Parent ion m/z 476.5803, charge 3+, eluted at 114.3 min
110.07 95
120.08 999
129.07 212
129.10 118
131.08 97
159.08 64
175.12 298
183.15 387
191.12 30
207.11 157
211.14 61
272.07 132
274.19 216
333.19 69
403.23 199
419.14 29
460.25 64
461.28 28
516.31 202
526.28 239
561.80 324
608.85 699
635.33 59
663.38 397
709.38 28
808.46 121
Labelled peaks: 175.12 = y1 +R, 333.19 = y3 +GT, 461.28 = y4 +K, 808.46 = y7 +SFL, 526.28 = y9++ +DQ, 561.80 = y10++ +A, 635.33 = y11++ +F, 159.08 = b2 +AS, 460.25 = y8-NH3++, 131.08 = a2, 120.08 = immonium F
Top hit: ASFADQSFLKGTR
Probability correct: 99%
Calculated monoisotopic mass: 1426.7205 Da
Intensity explained: 44%
Bond coverage: 7 of 12
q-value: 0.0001
Species: Pseudomonas putida
Observed mass: 1426.719 Da
Order taken from the database: A1-S2, D5-Q6, S7-L9, G11-T12

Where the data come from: Organism(s): Pseudomonas putida KT2440. Protease used: trypsin. Which instrument? LTQ Orbitrap XL.